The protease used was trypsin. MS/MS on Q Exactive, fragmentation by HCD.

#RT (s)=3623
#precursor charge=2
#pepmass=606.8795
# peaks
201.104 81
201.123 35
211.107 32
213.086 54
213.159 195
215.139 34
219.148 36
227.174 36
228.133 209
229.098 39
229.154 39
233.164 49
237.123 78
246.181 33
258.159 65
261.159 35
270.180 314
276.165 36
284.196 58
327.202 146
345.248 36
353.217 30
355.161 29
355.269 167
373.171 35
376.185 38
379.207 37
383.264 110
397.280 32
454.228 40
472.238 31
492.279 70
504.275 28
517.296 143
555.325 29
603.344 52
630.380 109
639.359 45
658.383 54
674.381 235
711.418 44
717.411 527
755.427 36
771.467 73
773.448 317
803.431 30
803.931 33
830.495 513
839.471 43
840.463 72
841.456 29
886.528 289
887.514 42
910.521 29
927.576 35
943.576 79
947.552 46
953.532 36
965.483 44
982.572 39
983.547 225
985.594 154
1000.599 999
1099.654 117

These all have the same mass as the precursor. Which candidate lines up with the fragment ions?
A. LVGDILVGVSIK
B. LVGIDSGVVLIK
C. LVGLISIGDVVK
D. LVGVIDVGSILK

C.

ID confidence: 0.99
Peaks accounted for: y2 (246.181), y3 (345.248), y5 (517.296), y6 (630.380), y7 (717.411), y8 (830.495), y9 (943.576), y10 (1000.599), b2 (213.159), b3 (270.180), b4 (383.264), y2-NH3 (229.154), a4 (355.269), internal IS (201.123), internal LI (227.174), internal GLI (284.196), internal SIGD (373.171)